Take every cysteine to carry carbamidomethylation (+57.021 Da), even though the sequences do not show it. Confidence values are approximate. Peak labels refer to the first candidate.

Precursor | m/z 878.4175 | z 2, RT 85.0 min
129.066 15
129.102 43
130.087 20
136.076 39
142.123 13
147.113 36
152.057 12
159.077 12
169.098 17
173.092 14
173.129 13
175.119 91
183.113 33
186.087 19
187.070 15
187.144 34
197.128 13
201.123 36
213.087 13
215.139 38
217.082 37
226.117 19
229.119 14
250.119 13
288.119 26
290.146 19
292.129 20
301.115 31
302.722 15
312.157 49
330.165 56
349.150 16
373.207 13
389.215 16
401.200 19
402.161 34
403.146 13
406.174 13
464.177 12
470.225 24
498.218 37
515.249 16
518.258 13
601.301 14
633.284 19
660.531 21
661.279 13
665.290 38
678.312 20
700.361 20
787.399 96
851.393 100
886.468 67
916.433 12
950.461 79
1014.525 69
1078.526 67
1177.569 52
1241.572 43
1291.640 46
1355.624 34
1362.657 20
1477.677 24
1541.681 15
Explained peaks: y1 (175.119) | y2 (290.146) | y3 (389.215) | y4 (518.258) | y5 (665.290) | y7 (851.393) | y8 (950.461) | y9 (1078.526) | y10 (1241.572) | y11 (1355.624) | y13 (1541.681) | b2 (215.139) | b3 (330.165) | b4 (401.200) | b5 (515.249) | b6 (678.312) | y6-CH4SO (700.361) | y7-CH4SO (787.399) | y8-CH4SO (886.468) | y9-CH4SO (1014.525) | y12-CH4SO (1362.657) | b2-H2O (197.128) | b3-H2O (312.157) | b5-NH3 (498.218) | b6-NH3 (661.279) | a2 (187.144) | a4 (373.207) | internal DA-CO (159.077) | internal AN (186.087) | internal DA (187.070) | internal EV-CO (201.123) | internal TD (217.082) | internal EV (229.119) | internal TDA (288.119) | internal YQ (292.129) | internal DAN (301.115) | internal ANY (349.150) | internal TDAN (402.161) | internal NYQ (406.174) | internal DANY (464.177) | imm. Y (136.076)
Peptide call: ITDANYQVSVM(+15.99)EVDR [0.99]
Calculated mass: 1754.8145 Da
Cleavages seen: 12 of 14
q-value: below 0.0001
Protein: Peptidase_M13_N domain-containing protein (nep-17, O45569)
Protein's organism: Caenorhabditis elegans
Precursor neutral mass: 1754.820 Da

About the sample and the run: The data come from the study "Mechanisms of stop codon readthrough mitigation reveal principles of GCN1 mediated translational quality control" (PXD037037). Species listed for the study: Caenorhabditis elegans and Homo sapiens. Protease: trypsin. The instrument in this experiment was Q Exactive HF; ions were fragmented by HCD.